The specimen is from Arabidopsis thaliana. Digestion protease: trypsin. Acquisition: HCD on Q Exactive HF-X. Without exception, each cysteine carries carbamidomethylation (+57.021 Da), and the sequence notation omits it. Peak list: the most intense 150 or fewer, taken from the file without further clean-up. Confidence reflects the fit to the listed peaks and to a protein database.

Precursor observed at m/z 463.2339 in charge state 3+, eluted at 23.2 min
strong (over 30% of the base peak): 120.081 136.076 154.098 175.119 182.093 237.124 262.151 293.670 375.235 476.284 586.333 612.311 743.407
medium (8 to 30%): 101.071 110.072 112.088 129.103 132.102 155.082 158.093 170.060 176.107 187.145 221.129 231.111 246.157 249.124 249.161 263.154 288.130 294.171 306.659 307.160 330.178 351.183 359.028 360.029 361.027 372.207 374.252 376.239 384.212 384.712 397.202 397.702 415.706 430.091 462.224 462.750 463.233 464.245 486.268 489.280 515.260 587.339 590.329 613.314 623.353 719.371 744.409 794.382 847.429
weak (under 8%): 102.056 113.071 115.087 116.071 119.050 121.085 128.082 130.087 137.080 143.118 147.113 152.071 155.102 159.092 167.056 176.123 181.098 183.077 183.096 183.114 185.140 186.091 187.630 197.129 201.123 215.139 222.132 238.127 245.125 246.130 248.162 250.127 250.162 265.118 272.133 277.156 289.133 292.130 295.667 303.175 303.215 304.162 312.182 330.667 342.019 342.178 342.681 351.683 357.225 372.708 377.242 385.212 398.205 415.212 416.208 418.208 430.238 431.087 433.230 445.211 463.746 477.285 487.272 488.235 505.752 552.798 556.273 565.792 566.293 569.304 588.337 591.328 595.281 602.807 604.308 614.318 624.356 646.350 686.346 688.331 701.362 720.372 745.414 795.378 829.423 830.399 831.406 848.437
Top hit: YLTYQETDAKR
Assignment confidence: 99%
Elemental formula: C61H94N16O21; Error: +1.4 ppm; Bond coverage: 9 of 10; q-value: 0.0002; Neutral mass: 1386.680 Da; Residues whose order the peaks leave open: Y1-L2
Assigned peaks:
y1 +R: 175.12
y2 +K: 303.22
y3 +A: 374.25
y3++: 187.63
y4 +D: 489.28
y5 +T: 590.33
y5++: 295.67
y6 +E: 719.37
y7 +Q: 847.43
y8++ +Y: 505.75
y9++ +T: 556.27
b2 +YL: 277.16
y1-NH3: 158.09
y3-NH3: 357.23
y6-H2O: 701.36
y6-H2O++: 351.18
y7-H2O: 829.42
y7-NH3: 830.40
y7-H2O++: 415.21
y7-NH3++: 415.71
y10-NH3++: 604.31
a2: 249.16
prec+++: 463.23
Imm-Q: 101.07
Imm-E: 102.06
Imm-R-NH3: 112.09
Imm-Y: 136.08
Imm-Y 13C: 137.08
y1 13C: 176.12
a2 13C: 250.16
y6-H2O++ 13C: 351.68
y7-NH3++ 13C: 416.21
y5 13C: 591.33
y6 13C: 720.37
y7-NH3 13C: 831.41
y7 13C: 848.44